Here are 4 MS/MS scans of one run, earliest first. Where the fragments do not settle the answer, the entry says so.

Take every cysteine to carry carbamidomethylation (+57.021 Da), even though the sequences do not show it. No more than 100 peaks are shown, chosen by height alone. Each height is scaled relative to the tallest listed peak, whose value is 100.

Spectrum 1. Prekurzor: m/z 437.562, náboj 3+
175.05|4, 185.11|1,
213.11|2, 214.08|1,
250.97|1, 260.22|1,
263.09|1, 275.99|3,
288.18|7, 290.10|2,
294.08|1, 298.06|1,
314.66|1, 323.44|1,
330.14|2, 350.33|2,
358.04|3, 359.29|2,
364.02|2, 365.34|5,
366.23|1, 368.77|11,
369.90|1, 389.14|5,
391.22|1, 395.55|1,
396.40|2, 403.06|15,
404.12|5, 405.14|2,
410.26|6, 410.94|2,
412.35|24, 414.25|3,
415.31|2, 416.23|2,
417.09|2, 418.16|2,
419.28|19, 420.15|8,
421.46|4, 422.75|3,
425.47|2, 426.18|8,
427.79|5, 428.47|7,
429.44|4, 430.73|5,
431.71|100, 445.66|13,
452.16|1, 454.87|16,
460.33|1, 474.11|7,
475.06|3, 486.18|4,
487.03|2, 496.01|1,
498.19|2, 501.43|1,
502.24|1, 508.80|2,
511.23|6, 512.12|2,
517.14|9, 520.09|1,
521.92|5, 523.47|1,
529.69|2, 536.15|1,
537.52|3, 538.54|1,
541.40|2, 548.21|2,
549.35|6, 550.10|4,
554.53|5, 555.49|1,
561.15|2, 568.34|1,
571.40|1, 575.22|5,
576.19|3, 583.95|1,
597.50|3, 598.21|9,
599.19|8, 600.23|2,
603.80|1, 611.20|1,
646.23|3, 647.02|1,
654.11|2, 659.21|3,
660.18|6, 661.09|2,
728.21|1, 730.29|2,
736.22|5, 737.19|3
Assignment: LHIGDEATALDR (99%)
Order taken from the database: L1-E6
Peak assignments: precursor-H2O^3 = 431.71 | b8^2 = 419.28 | b9^2 = 454.87 | y3 = 403.06 | y8^2 or b9-H2O^2 = 445.66 | b7^2 = 368.77 | b7 = 736.22 | y5 = 575.22 | y3 13C = 404.12 | y1 = 175.05 | y6 = 646.23 | b7 13C = 737.19 | y2 = 290.10

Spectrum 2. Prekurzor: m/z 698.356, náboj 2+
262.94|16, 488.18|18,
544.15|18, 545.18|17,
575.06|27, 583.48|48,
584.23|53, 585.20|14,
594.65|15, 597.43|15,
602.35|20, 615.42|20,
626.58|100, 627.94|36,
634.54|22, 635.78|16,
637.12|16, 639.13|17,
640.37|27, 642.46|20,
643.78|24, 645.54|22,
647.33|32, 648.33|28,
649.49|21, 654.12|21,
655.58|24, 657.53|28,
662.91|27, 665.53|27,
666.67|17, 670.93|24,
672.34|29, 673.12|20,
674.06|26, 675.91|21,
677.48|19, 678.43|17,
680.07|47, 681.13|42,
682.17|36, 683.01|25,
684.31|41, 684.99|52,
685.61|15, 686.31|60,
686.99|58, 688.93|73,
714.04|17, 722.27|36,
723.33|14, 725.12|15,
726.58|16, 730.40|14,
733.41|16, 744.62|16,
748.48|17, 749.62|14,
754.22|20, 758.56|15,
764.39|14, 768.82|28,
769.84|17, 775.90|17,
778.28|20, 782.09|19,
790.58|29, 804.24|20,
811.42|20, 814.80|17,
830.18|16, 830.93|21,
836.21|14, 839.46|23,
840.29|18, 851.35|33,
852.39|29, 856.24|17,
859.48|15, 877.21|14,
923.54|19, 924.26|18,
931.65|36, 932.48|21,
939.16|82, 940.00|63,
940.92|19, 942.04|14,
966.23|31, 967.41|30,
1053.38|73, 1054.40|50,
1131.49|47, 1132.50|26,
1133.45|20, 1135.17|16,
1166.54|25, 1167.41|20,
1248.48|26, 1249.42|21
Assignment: LDISDEFSEVIK isolated at M+1 (85%)
Order taken from the database: L1-D2, F7-S8, E9-I11
Peak assignments: precursor-H2O^2 = 688.93 | y9 = 1053.38 | y10^2 = 584.23 | y9 13C = 1054.40 | y6 = 722.27 | y7 = 851.35 | y8 = 966.23 | b11 = 1248.48 | y10 = 1166.54 | b11 13C = 1249.42 | y10 13C = 1167.41 | y4 = 488.18 | b5 = 544.15 | y6 13C = 723.33

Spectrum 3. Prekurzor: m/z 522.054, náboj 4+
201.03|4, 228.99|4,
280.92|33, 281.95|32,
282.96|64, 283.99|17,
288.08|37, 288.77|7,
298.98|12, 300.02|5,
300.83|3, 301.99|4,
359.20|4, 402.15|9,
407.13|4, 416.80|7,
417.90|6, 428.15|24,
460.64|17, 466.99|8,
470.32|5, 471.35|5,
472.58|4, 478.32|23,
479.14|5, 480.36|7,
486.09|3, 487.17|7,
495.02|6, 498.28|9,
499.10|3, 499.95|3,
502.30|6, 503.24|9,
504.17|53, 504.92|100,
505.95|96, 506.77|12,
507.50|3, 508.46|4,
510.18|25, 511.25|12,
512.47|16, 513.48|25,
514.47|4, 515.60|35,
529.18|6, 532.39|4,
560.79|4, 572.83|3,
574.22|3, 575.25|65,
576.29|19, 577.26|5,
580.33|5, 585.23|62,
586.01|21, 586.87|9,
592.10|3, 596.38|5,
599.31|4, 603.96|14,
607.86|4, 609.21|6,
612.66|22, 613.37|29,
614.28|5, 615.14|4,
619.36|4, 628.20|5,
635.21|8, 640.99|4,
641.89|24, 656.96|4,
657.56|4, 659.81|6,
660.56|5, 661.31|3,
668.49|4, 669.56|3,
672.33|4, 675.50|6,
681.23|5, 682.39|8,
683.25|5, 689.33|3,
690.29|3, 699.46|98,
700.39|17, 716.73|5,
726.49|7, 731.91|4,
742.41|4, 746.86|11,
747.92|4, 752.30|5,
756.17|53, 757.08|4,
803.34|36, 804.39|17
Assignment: RELALTEKDIIDLPALFK (98%)
Order taken from the database: R1-A4, L5-D9, A15-K18
Peak assignments: b12^2 = 699.46 | y5 = 575.25 | b10^2 = 585.23 | b13^2 = 756.17 | y5^2 = 288.08 | y7 = 803.34 | y9^2 = 515.60 | b11^2 = 641.89 | y4 = 478.32 | y5 13C = 576.29 | b13-H2O^2 = 746.86 | y7^2 = 402.15 | b4 = 470.32 | y4 13C = 479.14

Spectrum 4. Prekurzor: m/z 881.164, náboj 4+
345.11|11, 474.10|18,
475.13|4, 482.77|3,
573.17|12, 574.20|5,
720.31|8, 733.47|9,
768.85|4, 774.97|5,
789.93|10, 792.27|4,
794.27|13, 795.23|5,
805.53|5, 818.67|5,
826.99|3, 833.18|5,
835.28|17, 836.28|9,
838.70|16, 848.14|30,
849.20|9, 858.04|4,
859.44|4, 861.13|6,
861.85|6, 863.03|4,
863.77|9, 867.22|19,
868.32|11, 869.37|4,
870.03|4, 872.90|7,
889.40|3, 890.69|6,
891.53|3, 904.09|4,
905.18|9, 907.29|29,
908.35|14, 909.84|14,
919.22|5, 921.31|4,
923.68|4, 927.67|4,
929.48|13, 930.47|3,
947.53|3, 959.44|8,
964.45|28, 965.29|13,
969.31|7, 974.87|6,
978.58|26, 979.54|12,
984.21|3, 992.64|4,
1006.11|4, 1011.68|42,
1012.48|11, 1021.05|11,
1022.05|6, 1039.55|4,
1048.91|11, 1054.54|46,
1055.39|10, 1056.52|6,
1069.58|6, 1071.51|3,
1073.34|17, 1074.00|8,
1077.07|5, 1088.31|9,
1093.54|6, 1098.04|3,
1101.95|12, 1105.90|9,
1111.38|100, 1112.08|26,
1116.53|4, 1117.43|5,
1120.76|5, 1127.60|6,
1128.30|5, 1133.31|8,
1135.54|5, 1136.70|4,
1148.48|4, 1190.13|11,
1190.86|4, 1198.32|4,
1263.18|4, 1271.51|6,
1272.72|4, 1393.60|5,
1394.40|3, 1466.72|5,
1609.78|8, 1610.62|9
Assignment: IEFEQFLPMM(ox)QAISNNKDQGGYEDFVEGLR (75%); or IEFEQFLPM(ox)MQAISNNKDQGGYEDFVEGLR (20%)
The doubt is over which residue is modified.
Peak assignments, taking the likeliest candidate: y20-H2O^2 = 1111.38 | b7 = 907.29 | y17^2 or y8 = 964.45 | y4 = 474.10 | y7 = 835.28 | b7 13C = 908.35 | b6 = 794.27 | y5 = 573.17 | y3 = 345.11 | y18^2 = 1021.05 | y15^2 = 863.77 | y7 13C = 836.28 | y6 = 720.31 | b18^2 = 1077.07 | y5 13C = 574.20 | b6 13C = 795.23 | b9 = 1135.54 | b9-H2O = 1117.43 | y4 13C = 475.13 | b9 13C = 1136.70

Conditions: Digestion: trypsin. The peptide ions were fragmented by CID. Fragment m/z values are accurate only to about 0.5.